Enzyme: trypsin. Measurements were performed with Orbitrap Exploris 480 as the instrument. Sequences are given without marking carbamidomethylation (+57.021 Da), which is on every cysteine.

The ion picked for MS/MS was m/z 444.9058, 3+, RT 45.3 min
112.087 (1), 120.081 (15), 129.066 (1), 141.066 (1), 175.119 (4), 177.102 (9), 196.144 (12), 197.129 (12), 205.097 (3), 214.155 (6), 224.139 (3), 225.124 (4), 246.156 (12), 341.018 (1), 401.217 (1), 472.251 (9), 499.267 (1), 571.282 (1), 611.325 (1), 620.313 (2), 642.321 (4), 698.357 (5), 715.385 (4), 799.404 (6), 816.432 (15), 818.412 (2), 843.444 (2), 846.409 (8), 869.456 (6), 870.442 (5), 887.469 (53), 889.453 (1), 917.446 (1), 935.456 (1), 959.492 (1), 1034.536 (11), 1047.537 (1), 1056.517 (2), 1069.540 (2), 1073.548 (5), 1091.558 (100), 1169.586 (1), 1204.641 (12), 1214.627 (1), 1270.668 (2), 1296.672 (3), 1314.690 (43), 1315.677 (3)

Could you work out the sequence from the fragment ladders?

For the precursor at m/z 444.9058 in charge state 3+, the neutral mass is 1331.696 Da.

y-ion series, C-terminus onward, starting at 19.018 (water plus a proton):
y1 175.119: +156.101 = R
y2 246.156: +71.037 = A
y4 472.251: +226.095 = a gap that could be E + P
y6 715.385: +243.134 = a gap that could be D + K, or R + S
y7 816.432: +101.047 = T
y8 887.469: +71.037 = A
y9 1034.536: +147.067 = F
y10 1091.558: +57.022 = G
y11 1204.641: +113.083 = L/I
Last y ion to MH+: 128.06 = Q

So far the sequence reads QLGFAT[gap 243.134][gap 226.095]AR, with masses in place of the unread parts. L is written for L/I.

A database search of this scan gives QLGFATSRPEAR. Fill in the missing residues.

SR accounts for the 243.134 gap (calc. 243.133).
PE accounts for the 226.095 gap (calc. 226.095).
Calculated mass 1331.695 Da; observed 1331.696 Da.

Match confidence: almost certain, 99%
Interpreted peaks: 175.119 = y1; 246.156 = y2; 472.251 = y4; 715.385 = y6; 816.432 = y7; 887.469 = y8; 1034.536 = y9; 1091.558 = y10; 1204.641 = y11; 611.325 = y5-NH3; 698.357 = y6-NH3; 799.404 = y7-NH3; 869.456 = y8-H2O; 870.442 = y8-NH3; 1073.548 = y10-H2O; 224.139 = b2-H2O; 225.124 = b2-NH3; 499.267 = b5-H2O; 843.444 = b8-H2O; 1069.540 = b10-H2O; 571.282 = b11-NH3^2; 214.155 = a2; 177.102 = int. GF-CO; 205.097 = int. GF; 112.087 = imm. R-NH3; 120.081 = imm. F